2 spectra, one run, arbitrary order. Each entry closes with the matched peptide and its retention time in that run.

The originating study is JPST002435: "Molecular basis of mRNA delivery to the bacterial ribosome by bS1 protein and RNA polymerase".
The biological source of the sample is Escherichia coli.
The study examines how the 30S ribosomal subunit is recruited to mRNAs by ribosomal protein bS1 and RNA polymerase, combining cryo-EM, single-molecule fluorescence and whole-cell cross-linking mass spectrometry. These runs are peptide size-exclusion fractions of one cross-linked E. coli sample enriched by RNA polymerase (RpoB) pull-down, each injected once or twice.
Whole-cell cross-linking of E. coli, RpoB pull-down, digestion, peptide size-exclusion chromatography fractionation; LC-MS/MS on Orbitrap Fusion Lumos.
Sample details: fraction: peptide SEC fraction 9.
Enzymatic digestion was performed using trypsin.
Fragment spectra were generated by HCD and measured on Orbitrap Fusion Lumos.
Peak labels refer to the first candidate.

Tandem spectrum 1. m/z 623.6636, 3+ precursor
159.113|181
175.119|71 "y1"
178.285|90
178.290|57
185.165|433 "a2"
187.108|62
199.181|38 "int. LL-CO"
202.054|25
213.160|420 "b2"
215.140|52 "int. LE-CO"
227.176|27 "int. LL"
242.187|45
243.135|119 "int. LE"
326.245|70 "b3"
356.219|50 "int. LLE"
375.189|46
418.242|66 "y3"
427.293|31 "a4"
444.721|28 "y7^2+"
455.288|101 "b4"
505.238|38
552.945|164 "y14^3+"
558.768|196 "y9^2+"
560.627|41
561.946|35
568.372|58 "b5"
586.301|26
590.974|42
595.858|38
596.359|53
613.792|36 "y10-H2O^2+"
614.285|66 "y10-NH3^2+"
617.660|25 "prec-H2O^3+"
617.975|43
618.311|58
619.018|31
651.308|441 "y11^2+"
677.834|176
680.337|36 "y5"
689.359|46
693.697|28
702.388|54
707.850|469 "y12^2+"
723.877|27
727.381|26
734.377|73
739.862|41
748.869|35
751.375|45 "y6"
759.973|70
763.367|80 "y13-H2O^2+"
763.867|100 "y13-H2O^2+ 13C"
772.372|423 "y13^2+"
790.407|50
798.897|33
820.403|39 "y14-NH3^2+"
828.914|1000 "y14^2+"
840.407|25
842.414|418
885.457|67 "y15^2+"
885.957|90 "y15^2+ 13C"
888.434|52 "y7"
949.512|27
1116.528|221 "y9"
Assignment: VLLELGQPMHAFDKDR
Probability: 0.99
Retention time: 59.6 min

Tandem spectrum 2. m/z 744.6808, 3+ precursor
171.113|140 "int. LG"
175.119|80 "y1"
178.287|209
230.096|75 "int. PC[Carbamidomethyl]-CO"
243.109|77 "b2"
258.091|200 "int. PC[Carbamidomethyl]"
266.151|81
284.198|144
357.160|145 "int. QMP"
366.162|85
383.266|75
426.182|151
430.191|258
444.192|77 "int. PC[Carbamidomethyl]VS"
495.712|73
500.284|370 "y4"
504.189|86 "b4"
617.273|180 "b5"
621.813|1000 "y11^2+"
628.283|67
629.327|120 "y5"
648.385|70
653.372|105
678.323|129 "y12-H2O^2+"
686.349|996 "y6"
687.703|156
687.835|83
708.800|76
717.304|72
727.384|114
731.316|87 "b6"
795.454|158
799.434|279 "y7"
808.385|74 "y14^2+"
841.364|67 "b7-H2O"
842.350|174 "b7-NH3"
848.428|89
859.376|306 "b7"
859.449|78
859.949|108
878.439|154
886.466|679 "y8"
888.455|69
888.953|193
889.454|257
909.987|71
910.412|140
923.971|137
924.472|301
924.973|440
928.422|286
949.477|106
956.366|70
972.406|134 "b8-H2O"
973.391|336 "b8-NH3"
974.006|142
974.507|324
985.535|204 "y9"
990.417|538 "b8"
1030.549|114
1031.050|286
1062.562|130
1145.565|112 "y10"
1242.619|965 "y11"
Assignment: QNTC[Carbamidomethyl]INQMPC[Carbamidomethyl]VSLGEPVER
Probability: 0.99
Retention time: 64.8 min